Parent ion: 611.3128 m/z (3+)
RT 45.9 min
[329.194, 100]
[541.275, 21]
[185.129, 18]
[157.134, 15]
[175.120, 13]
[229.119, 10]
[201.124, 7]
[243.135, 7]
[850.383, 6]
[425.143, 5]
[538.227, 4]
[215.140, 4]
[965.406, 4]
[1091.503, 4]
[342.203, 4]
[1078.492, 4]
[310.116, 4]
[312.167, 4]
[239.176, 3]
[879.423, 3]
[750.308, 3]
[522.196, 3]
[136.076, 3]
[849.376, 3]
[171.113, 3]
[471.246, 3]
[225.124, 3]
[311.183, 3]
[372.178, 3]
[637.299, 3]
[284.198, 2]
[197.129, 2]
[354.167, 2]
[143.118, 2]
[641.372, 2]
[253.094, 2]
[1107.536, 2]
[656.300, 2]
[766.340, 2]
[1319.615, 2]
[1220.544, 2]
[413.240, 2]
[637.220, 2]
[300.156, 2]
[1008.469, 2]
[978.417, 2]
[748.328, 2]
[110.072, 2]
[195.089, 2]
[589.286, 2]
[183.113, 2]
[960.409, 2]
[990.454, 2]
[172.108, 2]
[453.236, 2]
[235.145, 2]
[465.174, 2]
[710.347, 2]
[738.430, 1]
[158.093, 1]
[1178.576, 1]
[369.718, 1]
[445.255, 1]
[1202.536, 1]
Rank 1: LAVELEVLDGHDPDPGR
P(correct): 0.99
Elemental formula: C79H126N22O28; Precursor error: +2.9 ppm; Matched intensity: 80%; Bond coverage: 11 of 16; Stretches of unproven order: L1-A2, L5-E6, G10-H11, P13-D14, P15-G16
Annotation: {"329.194": "y3", "541.275": "y5", "185.129": "b2", "157.134": "a2", "175.120": "y1", "229.119": "internal VE", "201.124": "internal VE-28", "243.135": "internal EL", "850.383": "y8", "425.143": "internal DGHD", "215.140": "internal EL-28", "965.406": "y9", "342.203": "internal VEL", "1078.492": "y10", "310.116": "internal DGH", "312.167": "y3-17", "171.113": "internal AV", "471.246": "internal VELE", "225.124": "internal EL-18", "311.183": "y3-18", "372.178": "internal ELE", "284.198": "b3", "354.167": "internal ELE-18", "143.118": "internal AV-28", "253.094": "internal HD", "656.300": "y6", "413.240": "b4", "300.156": "internal AVE", "110.072": "imm. H", "195.089": "internal GH", "589.286": "y11^2+", "465.174": "internal HDPD", "710.347": "y13^2+", "158.093": "y1-17"}

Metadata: Sample organism: Homo sapiens. Fragment ions were generated by HCD.